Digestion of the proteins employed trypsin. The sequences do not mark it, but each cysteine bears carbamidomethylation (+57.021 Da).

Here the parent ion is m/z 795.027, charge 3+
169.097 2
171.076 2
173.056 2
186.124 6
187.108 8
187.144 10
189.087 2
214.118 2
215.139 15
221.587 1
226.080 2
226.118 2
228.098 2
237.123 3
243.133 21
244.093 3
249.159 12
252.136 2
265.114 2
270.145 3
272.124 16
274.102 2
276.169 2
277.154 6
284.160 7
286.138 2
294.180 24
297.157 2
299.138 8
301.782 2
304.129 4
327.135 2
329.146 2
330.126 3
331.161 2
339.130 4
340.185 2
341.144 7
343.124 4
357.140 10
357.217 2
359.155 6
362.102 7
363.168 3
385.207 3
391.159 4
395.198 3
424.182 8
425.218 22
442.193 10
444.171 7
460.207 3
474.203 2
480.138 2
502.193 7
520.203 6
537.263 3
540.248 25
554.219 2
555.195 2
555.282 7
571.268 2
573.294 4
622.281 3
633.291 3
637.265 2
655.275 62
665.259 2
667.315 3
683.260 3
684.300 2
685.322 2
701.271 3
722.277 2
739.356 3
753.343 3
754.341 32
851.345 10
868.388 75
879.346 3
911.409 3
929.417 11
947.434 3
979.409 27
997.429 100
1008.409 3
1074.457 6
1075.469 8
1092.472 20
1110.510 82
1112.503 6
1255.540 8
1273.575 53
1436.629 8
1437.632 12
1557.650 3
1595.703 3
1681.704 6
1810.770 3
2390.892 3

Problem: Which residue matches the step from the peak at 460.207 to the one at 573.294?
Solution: Peak-to-peak difference 113.087; matches leucine or isoleucine (L/I), residue mass 113.084.

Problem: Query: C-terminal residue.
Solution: K = lysine.

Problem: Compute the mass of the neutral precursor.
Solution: Neutral mass = 3 × (m/z − 1.00728) = 2382.059 Da.

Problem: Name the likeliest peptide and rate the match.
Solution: GDVSTIESGTYYLENVDDMFK (confidence 0.99)

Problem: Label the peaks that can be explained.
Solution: 997.429 [y(8)] | 1110.510 [b(11)] | 868.388 [y(7)] | 655.275 [y(5)] | 1273.575 [b(12)] | 754.341 [y(6)] | 979.409 [y(8)-H2O] | 540.248 [y(4)] | 294.180 [y(2)] | 425.218 [y(3)] | 243.133 [int(IE)] | 1092.472 [b(11)-H2O] | 272.124 [b(3)] | 215.139 [int(TI)] | 1437.632 [y(11) isotope] | 929.417 [b(10)-H2O] | 187.144 [int(TI-CO)] | 442.193 [b(5)-H2O] | 851.345 [y(7)-NH3] | 1436.629 [y(11)] | 187.108 [int(VS)] | 299.138 [int(YY-CO)] | 1255.540 [b(12)-H2O] | 555.282 [b(6)-H2O] | 444.171 [int(NVDD)] | 362.102 [int(DDM)] | 341.144 [b(4)-H2O] | 359.155 [b(4)] | 277.154 [y(2)-NH3] | 186.124 [int(NV-CO)] | 573.294 [b(6)] | 460.207 [b(5)] | 1810.770 [y(15)] | 947.434 [b(10)] | 244.093 [int(EN)] | 327.135 [int(YY)] | 214.118 [int(NV)] | 171.076 [int(ST-H2O)] | 169.097 [int(VS-H2O)] | 173.056 [b(2)] | 226.080 [int(EN-H2O)] | 329.146 [int(NVD)] | 637.265 [y(5)-H2O] | 189.087 [int(ST)] | 331.161 [a(4)] | 274.102 [int(ESG)] | 276.169 [y(2)-H2O]

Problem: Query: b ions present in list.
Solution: b2, b3, b4, b5, b6, b10, b11 and b12.